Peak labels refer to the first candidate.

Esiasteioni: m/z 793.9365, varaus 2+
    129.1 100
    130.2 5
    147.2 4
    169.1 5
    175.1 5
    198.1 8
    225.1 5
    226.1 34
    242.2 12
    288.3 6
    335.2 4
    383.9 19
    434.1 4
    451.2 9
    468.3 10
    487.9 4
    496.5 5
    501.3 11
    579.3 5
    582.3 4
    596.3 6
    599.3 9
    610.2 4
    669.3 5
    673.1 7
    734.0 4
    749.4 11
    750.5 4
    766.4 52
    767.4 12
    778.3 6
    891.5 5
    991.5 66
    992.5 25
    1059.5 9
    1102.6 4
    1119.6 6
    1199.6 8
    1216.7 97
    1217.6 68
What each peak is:
175.1  y1
501.3  y5
335.2  y7++
766.4  y8
383.9  y8++
991.5  y10
496.5  y10++
1119.6  y11
1216.7  y12
673.1  y13++
468.3  b4
596.3  b5
749.4  y8-NH3
1102.6  y11-NH3
1199.6  y12-NH3
225.1  b2-H2O
451.2  b4-NH3
579.3  b5-NH3
750.5  y8-NH3 isotope
767.4  y8 isotope
992.5  y10 isotope
1217.6  y12 isotope
Shortlist:
  (ac)-SLKPQPQPPAPATGR | almost certain, 98%
Formula: C70H115N21O21; Theoretical neutral mass: 1585.8576 Da; Mass error: +0.5 ppm; Bond coverage: 8 of 14; Species: Mus musculus; Residues whose order the peaks leave open: S1-L2, P6-Q7, P9-A10, P11-G14

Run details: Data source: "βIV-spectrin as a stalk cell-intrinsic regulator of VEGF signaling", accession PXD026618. Sample from Mus musculus. The mass spectrometer used for acquisition was Orbitrap Fusion Lumos. Fragments were measured at unit resolution, so match them within 0.5 m/z.